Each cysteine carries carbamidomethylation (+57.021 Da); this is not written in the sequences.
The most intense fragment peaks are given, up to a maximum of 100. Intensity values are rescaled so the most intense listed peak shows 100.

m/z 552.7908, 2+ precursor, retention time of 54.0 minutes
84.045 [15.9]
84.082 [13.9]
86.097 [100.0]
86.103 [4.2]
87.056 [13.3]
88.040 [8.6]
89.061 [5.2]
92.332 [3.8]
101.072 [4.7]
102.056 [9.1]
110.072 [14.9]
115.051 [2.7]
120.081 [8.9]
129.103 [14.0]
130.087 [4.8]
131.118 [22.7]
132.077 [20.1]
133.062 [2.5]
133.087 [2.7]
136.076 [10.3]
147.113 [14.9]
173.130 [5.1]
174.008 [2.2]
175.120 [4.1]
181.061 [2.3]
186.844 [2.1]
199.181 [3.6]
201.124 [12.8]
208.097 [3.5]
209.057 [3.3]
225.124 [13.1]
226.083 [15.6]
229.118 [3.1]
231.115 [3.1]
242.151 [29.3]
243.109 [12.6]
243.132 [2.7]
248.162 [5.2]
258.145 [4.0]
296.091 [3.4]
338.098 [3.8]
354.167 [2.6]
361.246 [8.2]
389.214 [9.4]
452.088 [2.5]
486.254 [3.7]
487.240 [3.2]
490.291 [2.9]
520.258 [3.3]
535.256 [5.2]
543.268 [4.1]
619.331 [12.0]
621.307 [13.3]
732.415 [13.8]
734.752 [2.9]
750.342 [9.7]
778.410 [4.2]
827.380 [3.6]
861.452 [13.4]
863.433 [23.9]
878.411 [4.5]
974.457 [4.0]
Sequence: LQLETMNQK
Confidence in the match: 0.99
Modifications: none
Elemental formula: C46H81N13O16S
Matched intensity: 54%
Backbone bonds with an ion: 6 of 8
From protein: Nesprin-2 (Syne2, Q6ZWQ0)
Position in protein: 1305-1313
Order not shown by the fragments: L1-Q2, N7-Q8
Matched peaks:
mz,ion
86.097,imm L/I
242.151,b2
863.433,y7
84.045,imm E-H2O
147.113,y1
129.103,y1-H2O
84.082,imm K-NH3
621.307,y5
87.056,imm N
225.124,b2-NH3
243.109,internal NQ
750.342,y6
389.214,y3
102.056,imm E
130.087,y1-NH3
101.072,imm Q
974.457,y8-NH3
258.145,y2-NH3
520.258,y4
487.240,y8-H2O^2

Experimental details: The specimen is from Mus musculus. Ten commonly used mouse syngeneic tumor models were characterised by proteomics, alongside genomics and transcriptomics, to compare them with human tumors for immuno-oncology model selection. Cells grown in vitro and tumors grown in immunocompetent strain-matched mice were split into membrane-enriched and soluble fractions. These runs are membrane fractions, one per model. Sample details: strain: EL4; tumor type: T cell lymphoma; extract: membrane-enriched fraction. Protease used: trypsin. Measured on Q Exactive (HCD).